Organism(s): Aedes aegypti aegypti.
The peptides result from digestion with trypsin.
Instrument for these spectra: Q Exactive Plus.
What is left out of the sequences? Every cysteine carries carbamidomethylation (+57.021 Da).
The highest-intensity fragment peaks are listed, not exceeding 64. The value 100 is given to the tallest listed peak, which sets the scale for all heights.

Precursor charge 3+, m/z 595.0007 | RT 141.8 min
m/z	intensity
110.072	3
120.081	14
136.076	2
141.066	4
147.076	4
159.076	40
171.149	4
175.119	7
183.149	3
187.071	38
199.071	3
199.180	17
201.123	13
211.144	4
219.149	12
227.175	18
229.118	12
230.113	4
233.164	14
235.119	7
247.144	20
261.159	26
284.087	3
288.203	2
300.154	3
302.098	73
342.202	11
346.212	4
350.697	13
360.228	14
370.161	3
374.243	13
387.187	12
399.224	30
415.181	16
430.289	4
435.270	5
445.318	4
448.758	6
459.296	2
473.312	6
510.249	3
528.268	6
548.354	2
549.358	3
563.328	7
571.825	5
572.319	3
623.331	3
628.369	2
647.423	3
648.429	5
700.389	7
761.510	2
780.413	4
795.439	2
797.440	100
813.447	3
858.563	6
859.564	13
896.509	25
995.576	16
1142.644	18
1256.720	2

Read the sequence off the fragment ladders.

At charge 3+, a precursor m/z of 595.0007 gives a neutral mass of 1781.980 Da.

Series: y; read from: C-terminus; start: water plus a proton (19.018):
y1 175.119: +156.101 = R
y2 288.203: +113.084 = L/I
y3 435.270: +147.067 = F
y4 563.328: +128.058 = Q
y5 700.389: +137.061 = H
y6 797.440: +97.051 = P
y7 896.509: +99.069 = V
y8 995.576: +99.067 = V
y9 1142.644: +147.068 = F
The last y ion falls 640.34 short of MH+, which corresponds to residues not identified by this step

b-ion ladder, read starting at the N-terminus, from a single proton (1.007):
b(n) 187.071: +186.064 = a gap that may be W, or A + D, or E + G (this step gives no order)
b(n) 302.098: +115.027 = D
b(n) 415.181: +113.083 = L/I
b(n) 528.268: +113.087 = L/I

Across the two ladders, b 528.268 to the complement of y 1142.644: 113.08 = L/I

What the steps support is <gap 186.064>DLLLFVVPHQFLR; they leave the rest open. L stands for leucine or isoleucine, which have the same mass.

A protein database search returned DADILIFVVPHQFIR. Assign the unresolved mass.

DA weighs 186.064, for the gap of 186.064.
Total: 1781.983 Da calculated, 1781.980 Da from the precursor.

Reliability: 99%
Matched peaks:
y6	797.440
b3	302.098
a2	159.076
b2	187.071
y6²⁺	399.224
IF internal	261.159
y7	896.509
FV internal	247.144
y9	1142.644
IL internal	227.175
IL-CO internal	199.180
y8	995.576
b4	415.181
IF-CO internal	233.164
immonium F	120.081
IFV internal	360.228
y5²⁺	350.697
DI-CO internal	201.123
LIF internal	374.243
DI internal	229.118
a4	387.187
FV-CO internal	219.149
DIL internal	342.202
y4	563.328
y1	175.119
y5	700.389
PH internal	235.119
b5	528.268
LIFV internal	473.312
y7²⁺	448.758
y9²⁺	571.825
y3	435.270
y6-NH3	780.413
FVV internal	346.212
b3-H2O	284.087
immonium H	110.072
PHQF internal	510.249
PHQFI internal	623.331
ADI internal	300.154
IFVV internal	459.296
y10²⁺	628.369
y2	288.203